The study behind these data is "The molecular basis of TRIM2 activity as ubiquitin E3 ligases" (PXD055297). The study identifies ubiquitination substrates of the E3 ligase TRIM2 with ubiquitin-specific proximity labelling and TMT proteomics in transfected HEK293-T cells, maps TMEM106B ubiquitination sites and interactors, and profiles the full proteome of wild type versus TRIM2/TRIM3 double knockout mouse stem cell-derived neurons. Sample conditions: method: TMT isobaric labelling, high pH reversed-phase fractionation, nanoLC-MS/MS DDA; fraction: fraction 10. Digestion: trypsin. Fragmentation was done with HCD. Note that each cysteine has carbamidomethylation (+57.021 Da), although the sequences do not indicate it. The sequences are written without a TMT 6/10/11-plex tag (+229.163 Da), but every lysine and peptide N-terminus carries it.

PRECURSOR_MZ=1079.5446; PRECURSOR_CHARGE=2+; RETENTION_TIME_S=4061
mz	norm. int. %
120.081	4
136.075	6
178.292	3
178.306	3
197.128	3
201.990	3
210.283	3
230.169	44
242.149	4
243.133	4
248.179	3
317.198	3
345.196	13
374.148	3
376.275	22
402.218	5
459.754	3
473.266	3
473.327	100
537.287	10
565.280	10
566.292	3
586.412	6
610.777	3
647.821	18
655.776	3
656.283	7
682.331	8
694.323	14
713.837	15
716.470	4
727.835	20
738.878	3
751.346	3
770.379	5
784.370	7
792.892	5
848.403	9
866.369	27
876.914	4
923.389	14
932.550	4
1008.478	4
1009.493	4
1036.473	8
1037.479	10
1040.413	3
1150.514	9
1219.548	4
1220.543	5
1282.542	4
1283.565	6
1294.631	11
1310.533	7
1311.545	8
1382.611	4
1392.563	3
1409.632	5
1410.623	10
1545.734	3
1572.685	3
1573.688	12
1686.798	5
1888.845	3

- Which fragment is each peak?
  y2	473.327
intact tag	230.169
b6	866.369
y1	376.275
b7	923.389
b4	694.323
b1	345.196
b3	565.280
a3	537.287
b8 13C	1037.479
b9	1150.514
b10 13C	1311.545
b8	1036.473
b10	1310.533
y3	586.412
Imm-Y	136.075
b11	1409.632
b2	402.218
a8	1008.478
b5	751.346
internal-NCV	374.148
b12	1572.685
a1	317.198

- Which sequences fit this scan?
  DGYEGDGLNCVYIPK, high

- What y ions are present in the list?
  y1, y2 and y3.

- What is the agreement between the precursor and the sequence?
  By calculation the m/z is 1079.5482, which means an error of -3.3 ppm.

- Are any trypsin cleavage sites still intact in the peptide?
  The peptide contains none.